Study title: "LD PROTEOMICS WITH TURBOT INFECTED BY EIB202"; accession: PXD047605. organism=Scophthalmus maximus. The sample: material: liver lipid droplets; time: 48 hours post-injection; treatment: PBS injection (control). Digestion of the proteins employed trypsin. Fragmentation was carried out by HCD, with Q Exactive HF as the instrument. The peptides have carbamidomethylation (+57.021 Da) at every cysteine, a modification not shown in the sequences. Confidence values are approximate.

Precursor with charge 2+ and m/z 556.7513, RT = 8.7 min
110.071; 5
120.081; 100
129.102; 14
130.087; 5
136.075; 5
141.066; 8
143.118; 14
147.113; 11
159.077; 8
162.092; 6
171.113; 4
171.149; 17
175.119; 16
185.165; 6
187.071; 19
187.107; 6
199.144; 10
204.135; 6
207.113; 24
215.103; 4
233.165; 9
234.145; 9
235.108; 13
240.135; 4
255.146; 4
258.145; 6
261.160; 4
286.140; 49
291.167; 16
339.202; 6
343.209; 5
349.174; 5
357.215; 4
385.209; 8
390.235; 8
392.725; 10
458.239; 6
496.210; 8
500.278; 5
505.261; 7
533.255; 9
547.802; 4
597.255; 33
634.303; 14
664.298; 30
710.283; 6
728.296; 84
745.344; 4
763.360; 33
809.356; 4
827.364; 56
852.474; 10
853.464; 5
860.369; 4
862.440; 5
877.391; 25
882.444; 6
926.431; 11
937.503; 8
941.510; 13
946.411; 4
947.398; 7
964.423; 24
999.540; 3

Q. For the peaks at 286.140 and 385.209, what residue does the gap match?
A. Delta = 99.069; match: valine (V) (residue mass 99.068).

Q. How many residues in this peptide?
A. The peptide is 10 residues long.

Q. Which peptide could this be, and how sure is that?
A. ADVVMTM(+15.99)DSK (near certain)

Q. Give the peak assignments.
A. y1-H2O (129.10) | y1-NH3 (130.09) | y1 (147.11) | a2 (159.08) | b2 (187.07) | y2 (234.15) | a3 (258.15) | b3 (286.14) | y3 (349.17) | a4 (357.22) | b4 (385.21) | y4 (496.21) | y5-CH4SO (533.26) | y5 (597.26) | y6-CH4SO (664.30) | y6-H2O (710.28) | y6 (728.30) | y7-H2O (809.36) | y7 (827.36) | y8-CH4SO (862.44) | y8 (926.43)

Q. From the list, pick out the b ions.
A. b2, b3 and b4.

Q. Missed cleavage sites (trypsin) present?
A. Zero missed sites.

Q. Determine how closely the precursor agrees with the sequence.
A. The theoretical value, m/z 556.7517, yields a relative error of -0.8 ppm.

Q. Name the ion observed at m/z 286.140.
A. Ion b3 is the peak at m/z 286.140: the first 3 residues (ADV), charge 1+.